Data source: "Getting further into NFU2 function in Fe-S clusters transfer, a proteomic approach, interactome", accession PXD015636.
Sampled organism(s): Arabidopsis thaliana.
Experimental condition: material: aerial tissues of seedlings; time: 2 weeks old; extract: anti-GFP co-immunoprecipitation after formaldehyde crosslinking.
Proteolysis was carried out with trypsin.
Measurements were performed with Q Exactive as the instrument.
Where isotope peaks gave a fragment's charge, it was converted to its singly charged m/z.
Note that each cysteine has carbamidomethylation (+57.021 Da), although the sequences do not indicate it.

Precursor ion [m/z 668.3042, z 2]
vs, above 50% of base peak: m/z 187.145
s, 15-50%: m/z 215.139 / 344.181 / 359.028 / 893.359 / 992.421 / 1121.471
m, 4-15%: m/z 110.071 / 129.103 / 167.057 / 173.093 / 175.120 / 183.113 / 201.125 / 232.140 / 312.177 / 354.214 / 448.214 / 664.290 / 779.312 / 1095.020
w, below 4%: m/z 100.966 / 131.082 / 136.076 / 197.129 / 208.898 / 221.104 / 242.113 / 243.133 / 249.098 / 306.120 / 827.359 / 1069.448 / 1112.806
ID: TIEVNDTDSEGR
Probability correct: 0.99
Modified residues: none
Molecular formula: C52H86N16O25
Monoisotopic mass: 1334.5950 Da
Precursor mass error: -0.9 ppm
Matched intensity: 72%
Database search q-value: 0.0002
Order not fixed by the main ion series: T1-I2, T7-D8, S9-E10
Peak annotations:
175.120	y1+
187.145	a2+
197.129	b2-H2O+
215.139	b2+
232.140	y2+
243.133	internal IE
344.181	b3+
448.214	y4+
664.290	y6+
779.312	y7+
893.359	y8+
992.421	y9+
1121.471	y10+